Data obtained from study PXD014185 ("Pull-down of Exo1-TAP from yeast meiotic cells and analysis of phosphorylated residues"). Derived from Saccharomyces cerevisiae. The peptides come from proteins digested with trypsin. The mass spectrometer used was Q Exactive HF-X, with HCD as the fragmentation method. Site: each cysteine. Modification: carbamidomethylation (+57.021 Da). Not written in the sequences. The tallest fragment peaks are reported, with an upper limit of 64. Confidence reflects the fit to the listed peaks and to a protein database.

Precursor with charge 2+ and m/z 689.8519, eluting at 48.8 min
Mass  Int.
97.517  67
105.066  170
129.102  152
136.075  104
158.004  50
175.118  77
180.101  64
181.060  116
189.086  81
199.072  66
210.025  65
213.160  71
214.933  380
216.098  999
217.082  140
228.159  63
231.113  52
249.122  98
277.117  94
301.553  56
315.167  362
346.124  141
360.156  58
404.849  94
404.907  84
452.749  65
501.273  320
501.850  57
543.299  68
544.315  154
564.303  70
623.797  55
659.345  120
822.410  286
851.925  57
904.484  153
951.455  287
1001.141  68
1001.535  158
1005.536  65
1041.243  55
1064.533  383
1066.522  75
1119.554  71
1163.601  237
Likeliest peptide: SQVLEYDLQQR (prob. 99%)
Modified residues: none
Calculated monoisotopic mass: 1377.6888 Da
Bonds covered: 7 of 10
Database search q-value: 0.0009
Protein match: Inositol-3-phosphate synthase (INO1, P11986)
Taxon: Saccharomyces cerevisiae
Fragment annotation:
- immonium Y, 136.075
- y1, 175.118
- b2-NH3, 199.072
- VL internal, 213.160
- b2, 216.098
- b3, 315.167
- y4, 544.315
- y5, 659.345
- y6, 822.410
- y7, 951.455
- y8, 1064.533
- y9, 1163.601